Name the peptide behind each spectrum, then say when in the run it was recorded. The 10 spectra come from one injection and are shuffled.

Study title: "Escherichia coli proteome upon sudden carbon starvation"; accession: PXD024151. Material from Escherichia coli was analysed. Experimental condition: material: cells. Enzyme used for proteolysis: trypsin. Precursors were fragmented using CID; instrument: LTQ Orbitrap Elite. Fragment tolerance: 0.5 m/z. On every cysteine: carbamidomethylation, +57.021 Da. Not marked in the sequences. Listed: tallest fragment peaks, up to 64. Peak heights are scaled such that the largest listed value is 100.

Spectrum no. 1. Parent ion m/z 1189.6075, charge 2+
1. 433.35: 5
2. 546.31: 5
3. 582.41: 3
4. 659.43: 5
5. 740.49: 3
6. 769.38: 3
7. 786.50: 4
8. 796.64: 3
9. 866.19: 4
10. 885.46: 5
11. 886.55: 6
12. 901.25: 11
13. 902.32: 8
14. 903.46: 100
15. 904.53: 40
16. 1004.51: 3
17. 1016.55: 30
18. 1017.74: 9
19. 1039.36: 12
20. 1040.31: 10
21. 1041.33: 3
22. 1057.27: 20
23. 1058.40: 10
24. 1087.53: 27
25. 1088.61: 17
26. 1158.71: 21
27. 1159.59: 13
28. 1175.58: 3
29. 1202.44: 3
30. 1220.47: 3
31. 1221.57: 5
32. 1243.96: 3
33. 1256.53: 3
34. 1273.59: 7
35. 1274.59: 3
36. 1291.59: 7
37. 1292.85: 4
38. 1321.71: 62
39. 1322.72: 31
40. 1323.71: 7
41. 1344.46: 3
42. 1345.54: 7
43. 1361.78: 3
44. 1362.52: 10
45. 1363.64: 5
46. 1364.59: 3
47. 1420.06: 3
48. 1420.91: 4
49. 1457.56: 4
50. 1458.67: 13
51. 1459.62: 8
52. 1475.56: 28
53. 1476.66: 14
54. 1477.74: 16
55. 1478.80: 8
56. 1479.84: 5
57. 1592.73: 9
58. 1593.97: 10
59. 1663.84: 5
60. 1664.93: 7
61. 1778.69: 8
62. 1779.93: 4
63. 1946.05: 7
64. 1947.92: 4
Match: GGLENEDADGVYAALPFLIANTK, near certain
Identified fragments: y5+ at 546.31, y6+ at 659.43, y8+ at 903.46, y9+ at 1016.55, y10+ at 1087.53, y11+ at 1158.71, y12+ at 1321.71, y14+ at 1477.74, y15+ at 1592.73, y16+ at 1663.84, b9+ at 901.25, b11+ at 1057.27, b12+ at 1220.47, b13+ at 1291.59, b14+ at 1362.52, b15+ at 1475.56, y8-H2O+ at 885.46, y8-NH3+ at 886.55, b11-H2O+ at 1039.36, b12-H2O+ at 1202.44, b14-H2O+ at 1344.46, b14-NH3+ at 1345.54, b15-H2O+ at 1457.56, b15-NH3+ at 1458.67, b9+ iso1 at 902.32, y8+ iso1 at 904.53, y9+ iso1 at 1017.74, b11+ iso1 at 1058.40, y10+ iso1 at 1088.61, y11+ iso1 at 1159.59, y12+ iso1 at 1322.72, b14+ iso1 at 1363.64, b15-NH3+ iso1 at 1459.62, b15+ iso1 at 1476.66, y14+ iso1 at 1478.80
RT: 145.3 min

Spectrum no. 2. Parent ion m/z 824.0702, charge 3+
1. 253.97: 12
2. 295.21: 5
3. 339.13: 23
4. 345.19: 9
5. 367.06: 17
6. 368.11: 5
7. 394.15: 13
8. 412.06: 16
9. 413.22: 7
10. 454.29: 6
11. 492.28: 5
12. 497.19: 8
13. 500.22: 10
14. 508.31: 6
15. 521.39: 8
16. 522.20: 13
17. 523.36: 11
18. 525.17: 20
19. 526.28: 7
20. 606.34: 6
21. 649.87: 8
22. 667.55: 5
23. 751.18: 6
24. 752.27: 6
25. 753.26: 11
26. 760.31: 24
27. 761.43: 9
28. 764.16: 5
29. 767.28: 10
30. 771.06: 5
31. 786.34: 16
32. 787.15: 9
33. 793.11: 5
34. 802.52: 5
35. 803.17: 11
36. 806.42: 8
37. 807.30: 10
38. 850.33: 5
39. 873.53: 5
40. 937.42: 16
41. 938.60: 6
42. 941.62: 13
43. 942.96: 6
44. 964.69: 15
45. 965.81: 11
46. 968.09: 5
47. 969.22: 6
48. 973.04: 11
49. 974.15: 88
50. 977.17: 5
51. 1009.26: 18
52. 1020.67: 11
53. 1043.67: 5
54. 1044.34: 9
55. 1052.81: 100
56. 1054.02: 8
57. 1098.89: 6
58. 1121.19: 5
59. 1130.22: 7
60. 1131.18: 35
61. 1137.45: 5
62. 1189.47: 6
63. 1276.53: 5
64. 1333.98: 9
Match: IPGVSAPENNGTGSHDLAM(ox)NFGIR, near certain
Identified fragments: y3+ at 345.19, y4+ at 492.28, y5+ at 606.34, y6+ at 753.26, y8+ at 937.42, y10+ at 1189.47, y11+ at 1276.53, y15++ at 803.17, y19++ at 1009.26, y20++ at 1052.81, y23+++ at 786.34, b4+ at 367.06, b5+ at 454.29, b6+ at 525.17, b8+ at 751.18, b12+ at 1137.45, b16++ at 767.28, y7-NH3+ at 807.30, b18-H2O++ at 850.33, a4+ at 339.13, a6+ at 497.19, b4+ iso1 at 368.11, b6+ iso1 at 526.28, y8+ iso1 at 938.60
RT: 99.5 min

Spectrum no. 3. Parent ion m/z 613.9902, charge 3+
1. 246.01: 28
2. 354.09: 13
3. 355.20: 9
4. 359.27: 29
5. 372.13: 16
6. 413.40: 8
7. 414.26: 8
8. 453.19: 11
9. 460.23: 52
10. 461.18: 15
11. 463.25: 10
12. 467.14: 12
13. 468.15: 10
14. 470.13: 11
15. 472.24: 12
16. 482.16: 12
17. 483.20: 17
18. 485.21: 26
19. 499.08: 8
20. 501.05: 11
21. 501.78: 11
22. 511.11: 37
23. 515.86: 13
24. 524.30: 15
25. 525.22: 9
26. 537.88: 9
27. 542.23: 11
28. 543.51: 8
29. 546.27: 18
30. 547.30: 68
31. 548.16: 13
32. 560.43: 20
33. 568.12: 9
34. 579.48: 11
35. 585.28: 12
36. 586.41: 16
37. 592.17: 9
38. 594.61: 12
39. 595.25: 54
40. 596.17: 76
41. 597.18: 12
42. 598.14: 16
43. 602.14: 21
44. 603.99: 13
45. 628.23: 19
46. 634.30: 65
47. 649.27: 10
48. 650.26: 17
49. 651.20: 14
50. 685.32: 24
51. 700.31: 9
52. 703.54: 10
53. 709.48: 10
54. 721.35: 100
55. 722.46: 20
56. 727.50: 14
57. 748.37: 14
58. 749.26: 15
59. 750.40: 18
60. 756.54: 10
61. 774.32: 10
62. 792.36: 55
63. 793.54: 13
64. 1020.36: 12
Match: EKGVDVVSSFASSSTLAR, near certain
Identified fragments: y2+ at 246.01, y3+ at 359.27, y4+ at 460.23, y5+ at 547.30, y6+ at 634.30, y7+ at 721.35, y8+ at 792.36, y9++ at 470.13, b6+ at 628.23, b11++ at 560.43, b12++ at 603.99, y8-H2O+ at 774.32, b5-H2O+ at 511.11, b12-H2O++ or b12-NH3++ at 595.25, y4+ iso1 at 461.18, y5+ iso1 at 548.16, y7+ iso1 at 722.46, y8+ iso1 at 793.54
RT: 93.7 min

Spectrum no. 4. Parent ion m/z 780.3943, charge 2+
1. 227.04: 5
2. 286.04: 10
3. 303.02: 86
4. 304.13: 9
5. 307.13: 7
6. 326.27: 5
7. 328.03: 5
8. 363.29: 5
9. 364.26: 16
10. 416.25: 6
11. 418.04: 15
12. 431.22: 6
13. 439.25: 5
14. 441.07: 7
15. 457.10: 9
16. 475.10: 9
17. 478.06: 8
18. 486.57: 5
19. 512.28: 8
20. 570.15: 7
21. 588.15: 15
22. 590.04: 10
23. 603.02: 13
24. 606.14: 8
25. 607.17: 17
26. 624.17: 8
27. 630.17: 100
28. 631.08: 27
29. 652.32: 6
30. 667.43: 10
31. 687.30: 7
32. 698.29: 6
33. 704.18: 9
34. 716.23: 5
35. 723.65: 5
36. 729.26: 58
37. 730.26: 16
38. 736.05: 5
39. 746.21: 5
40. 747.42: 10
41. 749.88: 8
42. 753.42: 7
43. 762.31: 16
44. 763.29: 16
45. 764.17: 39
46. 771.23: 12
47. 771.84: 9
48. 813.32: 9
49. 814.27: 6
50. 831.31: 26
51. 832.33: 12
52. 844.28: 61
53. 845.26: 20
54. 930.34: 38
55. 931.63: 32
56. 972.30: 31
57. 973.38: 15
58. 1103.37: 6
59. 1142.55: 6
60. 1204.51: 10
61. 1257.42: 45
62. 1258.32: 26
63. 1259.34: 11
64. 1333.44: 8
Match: LLETMKDVPDDQR, near certain
Identified fragments: y2+ at 303.02, y3+ at 418.04, y5+ at 630.17, y6+ at 729.26, y7+ at 844.28, y8+ at 972.30, y8++ at 486.57, y9+ at 1103.37, y10+ at 1204.51, y11+ at 1333.44, y11++ at 667.43, y12++ at 723.65, b2+ at 227.04, b4+ at 457.10, b5+ at 588.15, b6+ at 716.23, b7+ at 831.31, b8+ at 930.34, b10+ at 1142.55, b11+ at 1257.42, y2-NH3+ at 286.04, b4-H2O+ at 439.25, b5-H2O+ at 570.15, b6-H2O+ at 698.29, b7-H2O+ at 813.32, a3+ at 328.03, precursor-H2O++ at 771.23, y5+ iso1 at 631.08, y6+ iso1 at 730.26, b7+ iso1 at 832.33, y7+ iso1 at 845.26, y8+ iso1 at 973.38, b11+ iso1 at 1258.32
RT: 60.0 min

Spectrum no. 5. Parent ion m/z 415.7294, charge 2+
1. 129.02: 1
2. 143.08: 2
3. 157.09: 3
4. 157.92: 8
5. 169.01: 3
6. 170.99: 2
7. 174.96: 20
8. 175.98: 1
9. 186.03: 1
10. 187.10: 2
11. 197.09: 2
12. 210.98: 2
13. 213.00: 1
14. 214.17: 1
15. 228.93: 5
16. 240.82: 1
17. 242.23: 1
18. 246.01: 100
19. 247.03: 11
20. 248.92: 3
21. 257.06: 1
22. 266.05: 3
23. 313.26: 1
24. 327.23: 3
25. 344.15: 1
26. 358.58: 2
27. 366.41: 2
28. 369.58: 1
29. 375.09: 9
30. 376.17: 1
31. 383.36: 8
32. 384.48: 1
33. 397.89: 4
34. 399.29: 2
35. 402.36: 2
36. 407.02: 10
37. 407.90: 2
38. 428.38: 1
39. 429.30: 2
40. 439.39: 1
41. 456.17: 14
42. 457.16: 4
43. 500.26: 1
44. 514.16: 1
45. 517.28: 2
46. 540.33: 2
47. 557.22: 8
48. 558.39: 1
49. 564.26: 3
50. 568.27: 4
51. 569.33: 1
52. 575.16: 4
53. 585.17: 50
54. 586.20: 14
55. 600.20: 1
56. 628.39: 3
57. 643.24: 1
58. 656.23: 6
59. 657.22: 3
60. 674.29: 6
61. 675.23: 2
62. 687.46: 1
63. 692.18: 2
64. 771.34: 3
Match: RVAEEAR, very likely; RAVEEAR, long shot
Different peptides fit this precursor.
Identified fragments for the leading candidate: y1+ at 174.96, y2+ at 246.01, y3+ at 375.09, y5+ at 575.16, y6+ at 674.29, b3+ at 327.23, b4+ at 456.17, b5+ at 585.17, y1-H2O+ at 157.09, y1-NH3+ at 157.92, b5-NH3+ at 568.27, a5+ or y5-H2O+ at 557.22, y3+ iso1 at 376.17, b4+ iso1 at 457.16, b5-NH3+ iso1 at 569.33, b5+ iso1 at 586.20, y6+ iso1 at 675.23
RT: 7.4 min

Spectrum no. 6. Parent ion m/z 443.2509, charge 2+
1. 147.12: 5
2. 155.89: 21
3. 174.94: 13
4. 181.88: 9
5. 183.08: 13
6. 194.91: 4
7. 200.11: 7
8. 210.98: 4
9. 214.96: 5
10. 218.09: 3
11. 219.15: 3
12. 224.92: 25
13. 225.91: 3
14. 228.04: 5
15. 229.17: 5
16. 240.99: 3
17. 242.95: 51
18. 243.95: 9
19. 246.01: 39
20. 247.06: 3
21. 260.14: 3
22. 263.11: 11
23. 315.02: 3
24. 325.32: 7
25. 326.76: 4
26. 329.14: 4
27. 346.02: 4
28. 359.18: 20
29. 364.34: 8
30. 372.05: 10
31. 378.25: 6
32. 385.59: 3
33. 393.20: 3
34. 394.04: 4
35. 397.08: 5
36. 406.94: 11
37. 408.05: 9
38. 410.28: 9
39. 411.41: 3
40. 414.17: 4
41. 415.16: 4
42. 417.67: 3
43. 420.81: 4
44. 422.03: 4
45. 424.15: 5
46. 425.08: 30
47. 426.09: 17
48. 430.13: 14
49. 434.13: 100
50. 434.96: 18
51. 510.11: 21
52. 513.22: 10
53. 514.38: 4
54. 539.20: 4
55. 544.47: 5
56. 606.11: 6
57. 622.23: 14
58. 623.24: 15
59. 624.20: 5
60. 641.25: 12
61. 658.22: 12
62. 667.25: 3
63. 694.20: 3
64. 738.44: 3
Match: QVNNALAR, near certain
Identified fragments: y1+ at 174.94, y2+ at 246.01, y3+ at 359.18, y4+ at 430.13, y6+ at 658.22, y6-NH3+ at 641.25, b2-NH3+ at 210.98, b5-NH3+ at 510.11, b6-H2O+ at 622.23, b6-NH3+ at 623.24, b7-NH3+ at 694.20, a2+ at 200.11, precursor-H2O++ at 434.13, b6-NH3+ iso1 at 624.20
RT: 17.8 min

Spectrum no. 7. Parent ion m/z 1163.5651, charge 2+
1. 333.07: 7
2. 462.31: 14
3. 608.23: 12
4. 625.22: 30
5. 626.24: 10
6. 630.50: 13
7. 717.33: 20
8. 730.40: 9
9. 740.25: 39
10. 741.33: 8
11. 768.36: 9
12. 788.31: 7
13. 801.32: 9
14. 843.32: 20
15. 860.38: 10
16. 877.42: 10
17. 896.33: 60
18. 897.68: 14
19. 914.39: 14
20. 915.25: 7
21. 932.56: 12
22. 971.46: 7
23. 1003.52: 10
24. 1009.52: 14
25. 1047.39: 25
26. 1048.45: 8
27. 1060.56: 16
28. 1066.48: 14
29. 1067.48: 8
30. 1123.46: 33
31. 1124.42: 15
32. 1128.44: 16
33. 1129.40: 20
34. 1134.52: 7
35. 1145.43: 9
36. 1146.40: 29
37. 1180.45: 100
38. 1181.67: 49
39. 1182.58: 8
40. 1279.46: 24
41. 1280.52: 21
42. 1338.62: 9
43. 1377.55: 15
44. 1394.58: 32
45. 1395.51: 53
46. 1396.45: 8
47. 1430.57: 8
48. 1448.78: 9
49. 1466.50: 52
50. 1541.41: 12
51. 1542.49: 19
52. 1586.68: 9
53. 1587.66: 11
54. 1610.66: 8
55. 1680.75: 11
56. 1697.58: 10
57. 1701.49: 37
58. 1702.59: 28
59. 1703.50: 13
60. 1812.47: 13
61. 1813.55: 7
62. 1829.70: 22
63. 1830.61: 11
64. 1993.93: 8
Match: LGVNIQCFDVGGGLGVDYEGTR, near certain
Identified fragments: y3+ at 333.07, y4+ at 462.31, y5+ at 625.22, y6+ at 740.25, y8+ at 896.33, y9+ at 1009.52, y10+ at 1066.48, y11+ at 1123.46, y12+ at 1180.45, y13+ at 1279.46, y14+ at 1394.58, y16+ at 1701.49, y17+ at 1829.70, b8+ at 932.56, b9+ at 1047.39, b10+ at 1146.40, b14+ at 1430.57, b16+ at 1586.68, b19+ at 1993.93, y14-NH3+ at 1377.55, b6-NH3+ at 608.23, b7-NH3+ at 768.36, b8-H2O+ at 914.39, b10-H2O+ at 1128.44, b10-NH3+ at 1129.40, y5+ iso1 at 626.24, y6+ iso1 at 741.33, y10+ iso1 at 1067.48, y11+ iso1 at 1124.42, y13+ iso1 at 1280.52, b16+ iso1 at 1587.66, y16+ iso1 at 1702.59, y17+ iso1 at 1830.61
RT: 133.5 min

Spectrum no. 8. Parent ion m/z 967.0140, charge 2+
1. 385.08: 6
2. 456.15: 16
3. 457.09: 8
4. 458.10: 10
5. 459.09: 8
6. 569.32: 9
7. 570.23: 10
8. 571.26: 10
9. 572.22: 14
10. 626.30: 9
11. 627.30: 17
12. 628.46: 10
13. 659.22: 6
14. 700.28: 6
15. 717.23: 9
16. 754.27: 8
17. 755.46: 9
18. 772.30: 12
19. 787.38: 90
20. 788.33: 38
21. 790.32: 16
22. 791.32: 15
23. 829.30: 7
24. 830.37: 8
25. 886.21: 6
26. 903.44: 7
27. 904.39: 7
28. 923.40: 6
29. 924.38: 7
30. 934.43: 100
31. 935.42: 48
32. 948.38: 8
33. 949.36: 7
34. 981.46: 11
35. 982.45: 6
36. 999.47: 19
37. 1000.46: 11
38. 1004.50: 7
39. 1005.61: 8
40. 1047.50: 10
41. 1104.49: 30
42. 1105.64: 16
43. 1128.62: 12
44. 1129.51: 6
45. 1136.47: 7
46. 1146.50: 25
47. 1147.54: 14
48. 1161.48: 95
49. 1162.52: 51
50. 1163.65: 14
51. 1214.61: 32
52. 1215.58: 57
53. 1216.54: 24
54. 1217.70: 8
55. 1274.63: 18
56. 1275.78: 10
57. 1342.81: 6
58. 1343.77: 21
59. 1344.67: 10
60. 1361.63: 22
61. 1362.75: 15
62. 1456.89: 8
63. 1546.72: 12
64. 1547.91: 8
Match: MAALGQSIGGIFPSDEIVK, near certain
Identified fragments: y7+ at 787.38, y8+ at 934.43, y9+ at 1047.50, y10+ at 1104.49, y11+ at 1161.48, y12+ at 1274.63, y13+ at 1361.63, y15+ at 1546.72, y16++ at 830.37, b6+ at 572.22, b7+ at 659.22, b8+ at 772.30, b9+ at 829.30, b11+ at 999.47, b12+ at 1146.50, b8-H2O+ at 754.27, b11-H2O+ at 981.46, a13+ at 1215.58, y7+ iso1 at 788.33, y8+ iso1 at 935.42, b11+ iso1 at 1000.46, y10+ iso1 at 1105.64, b12+ iso1 at 1147.54, y11+ iso1 at 1162.52, y12+ iso1 at 1275.78, y13+ iso1 at 1362.75, y15+ iso1 at 1547.91
RT: 133.2 min

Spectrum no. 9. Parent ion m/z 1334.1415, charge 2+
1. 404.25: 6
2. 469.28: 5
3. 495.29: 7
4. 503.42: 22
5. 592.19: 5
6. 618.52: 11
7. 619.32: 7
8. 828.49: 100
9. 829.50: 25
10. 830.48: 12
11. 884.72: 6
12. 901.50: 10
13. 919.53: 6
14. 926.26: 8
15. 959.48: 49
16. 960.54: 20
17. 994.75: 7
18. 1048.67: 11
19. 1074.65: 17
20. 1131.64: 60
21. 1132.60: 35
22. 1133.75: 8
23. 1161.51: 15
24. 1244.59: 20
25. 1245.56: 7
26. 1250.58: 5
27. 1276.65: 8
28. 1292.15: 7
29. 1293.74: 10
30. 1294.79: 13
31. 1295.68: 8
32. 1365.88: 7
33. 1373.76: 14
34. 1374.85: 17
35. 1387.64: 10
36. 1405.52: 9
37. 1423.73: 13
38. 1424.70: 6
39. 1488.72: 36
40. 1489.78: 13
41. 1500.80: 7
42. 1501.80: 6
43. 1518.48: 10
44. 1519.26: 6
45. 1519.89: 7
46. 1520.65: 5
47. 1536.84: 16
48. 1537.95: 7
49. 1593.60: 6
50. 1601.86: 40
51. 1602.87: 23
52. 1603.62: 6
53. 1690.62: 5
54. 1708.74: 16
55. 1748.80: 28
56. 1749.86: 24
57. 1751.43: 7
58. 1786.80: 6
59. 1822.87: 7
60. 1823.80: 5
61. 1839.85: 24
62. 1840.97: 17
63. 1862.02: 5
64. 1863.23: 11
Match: FEQADGGTLFLDEIGDMPLDVQTR, near certain
Identified fragments: y3+ at 404.25, y4+ at 503.42, y5+ at 618.52, y7+ at 828.49, y8+ at 959.48, y9+ at 1074.65, y10+ at 1131.64, y11+ at 1244.59, y12+ at 1373.76, y13+ at 1488.72, y14+ at 1601.86, y15+ at 1748.80, y16+ at 1862.02, b9+ at 919.53, b12+ at 1294.79, b13+ at 1423.73, b14+ at 1536.84, b16+ at 1708.74, b17+ at 1839.85, b9-H2O+ at 901.50, b10-H2O+ at 1048.67, b11-H2O+ at 1161.51, b12-H2O+ at 1276.65, b14-NH3+ at 1519.89, b17-NH3+ at 1822.87, y7+ iso1 at 829.50, y8+ iso1 at 960.54, y10+ iso1 at 1132.60, y11+ iso1 at 1245.56, b12+ iso1 at 1295.68, b13+ iso1 at 1424.70, y13+ iso1 at 1489.78, b14+ iso1 at 1537.95, y14+ iso1 at 1602.87, y15+ iso1 at 1749.86, b17-NH3+ iso1 at 1823.80, b17+ iso1 at 1840.97
RT: 144.1 min

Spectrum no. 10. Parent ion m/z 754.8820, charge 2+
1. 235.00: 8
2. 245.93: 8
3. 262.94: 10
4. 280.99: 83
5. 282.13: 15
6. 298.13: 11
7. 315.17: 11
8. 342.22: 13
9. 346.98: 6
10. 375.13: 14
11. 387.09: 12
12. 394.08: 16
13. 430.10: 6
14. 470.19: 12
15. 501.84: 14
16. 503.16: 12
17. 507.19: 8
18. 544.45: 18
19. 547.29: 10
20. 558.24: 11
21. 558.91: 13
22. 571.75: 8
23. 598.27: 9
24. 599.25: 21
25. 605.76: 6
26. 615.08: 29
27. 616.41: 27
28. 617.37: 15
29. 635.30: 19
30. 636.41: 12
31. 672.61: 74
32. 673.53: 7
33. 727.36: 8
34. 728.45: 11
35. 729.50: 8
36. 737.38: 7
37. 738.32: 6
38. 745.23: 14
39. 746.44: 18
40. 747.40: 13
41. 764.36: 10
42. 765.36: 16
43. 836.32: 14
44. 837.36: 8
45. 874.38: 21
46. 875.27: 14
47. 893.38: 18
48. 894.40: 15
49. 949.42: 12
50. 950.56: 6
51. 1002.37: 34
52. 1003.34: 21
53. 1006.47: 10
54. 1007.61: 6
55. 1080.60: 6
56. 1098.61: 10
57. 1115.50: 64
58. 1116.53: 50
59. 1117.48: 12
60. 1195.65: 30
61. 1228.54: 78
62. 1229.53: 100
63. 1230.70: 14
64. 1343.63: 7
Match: SSAEQLEEKLLDF, near certain
Identified fragments: y2+ at 280.99, y3+ at 394.08, y4+ at 507.19, y5+ at 635.30, y6+ at 764.36, y7+ at 893.38, y8+ at 1006.47, b3+ at 245.93, b4+ at 375.13, b5+ at 503.16, b7+ at 745.23, b8+ at 874.38, b9+ at 1002.37, b9++ at 501.84, b10+ at 1115.50, b10++ at 558.24, b11+ at 1228.54, b12+ at 1343.63, b12++ at 672.61, b6-H2O+ at 598.27, b6-NH3+ at 599.25, b11-H2O++ at 605.76, a4+ at 346.98, b8+ iso1 at 875.27, b9+ iso1 at 1003.34, y8+ iso1 at 1007.61, b10+ iso1 at 1116.53
RT: 139.5 min